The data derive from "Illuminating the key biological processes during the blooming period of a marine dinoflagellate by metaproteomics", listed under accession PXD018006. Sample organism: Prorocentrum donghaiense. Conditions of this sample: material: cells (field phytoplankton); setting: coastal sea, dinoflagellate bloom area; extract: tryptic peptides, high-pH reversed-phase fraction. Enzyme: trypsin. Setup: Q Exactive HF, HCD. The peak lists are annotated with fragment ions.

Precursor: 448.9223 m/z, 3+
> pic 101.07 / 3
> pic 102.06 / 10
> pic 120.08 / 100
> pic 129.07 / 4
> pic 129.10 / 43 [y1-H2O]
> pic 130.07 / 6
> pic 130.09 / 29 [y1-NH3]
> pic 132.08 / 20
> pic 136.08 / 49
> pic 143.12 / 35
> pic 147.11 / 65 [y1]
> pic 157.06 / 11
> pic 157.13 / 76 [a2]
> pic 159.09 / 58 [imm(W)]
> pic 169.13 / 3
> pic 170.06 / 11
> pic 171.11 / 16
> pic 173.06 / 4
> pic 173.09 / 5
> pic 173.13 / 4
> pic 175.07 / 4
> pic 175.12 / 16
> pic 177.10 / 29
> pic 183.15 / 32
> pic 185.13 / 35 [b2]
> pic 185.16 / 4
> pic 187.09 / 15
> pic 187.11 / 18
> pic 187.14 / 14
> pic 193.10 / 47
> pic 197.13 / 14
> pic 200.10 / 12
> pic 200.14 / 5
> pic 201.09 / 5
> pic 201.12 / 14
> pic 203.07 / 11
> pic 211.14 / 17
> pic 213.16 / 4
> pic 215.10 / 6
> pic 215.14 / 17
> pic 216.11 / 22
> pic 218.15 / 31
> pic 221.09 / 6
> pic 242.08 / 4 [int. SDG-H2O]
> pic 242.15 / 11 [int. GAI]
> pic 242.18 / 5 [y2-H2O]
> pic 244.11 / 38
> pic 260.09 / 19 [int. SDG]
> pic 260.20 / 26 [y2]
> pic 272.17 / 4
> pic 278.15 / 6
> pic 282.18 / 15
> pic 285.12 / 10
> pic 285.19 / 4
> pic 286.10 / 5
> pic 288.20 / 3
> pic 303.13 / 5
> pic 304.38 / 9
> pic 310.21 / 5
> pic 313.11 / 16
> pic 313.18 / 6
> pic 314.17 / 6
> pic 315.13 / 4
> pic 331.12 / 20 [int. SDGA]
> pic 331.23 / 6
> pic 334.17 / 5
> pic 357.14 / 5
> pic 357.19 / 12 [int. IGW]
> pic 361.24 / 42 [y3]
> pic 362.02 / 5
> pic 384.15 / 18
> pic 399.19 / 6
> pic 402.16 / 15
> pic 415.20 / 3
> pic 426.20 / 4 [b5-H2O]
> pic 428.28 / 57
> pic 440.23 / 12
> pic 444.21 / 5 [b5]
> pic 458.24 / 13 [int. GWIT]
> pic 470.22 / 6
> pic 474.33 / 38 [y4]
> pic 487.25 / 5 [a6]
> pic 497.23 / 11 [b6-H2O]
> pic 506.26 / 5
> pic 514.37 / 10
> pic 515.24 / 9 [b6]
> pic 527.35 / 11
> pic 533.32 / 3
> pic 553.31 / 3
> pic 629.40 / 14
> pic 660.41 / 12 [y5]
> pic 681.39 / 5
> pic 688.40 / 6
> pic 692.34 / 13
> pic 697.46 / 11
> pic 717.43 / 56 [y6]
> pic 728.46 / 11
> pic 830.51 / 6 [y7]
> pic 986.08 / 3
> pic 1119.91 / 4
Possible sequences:
1. ALSDGAIGWITLK [high]
Monoisotopic mass: 1343.7449 Da
Precursor error: +0.1 ppm
Share of listed intensity explained: 38%
Bond coverage: 9 of 12
Precursor neutral mass: 1343.745 Da
Order taken from the database: A1-L2, S3-G5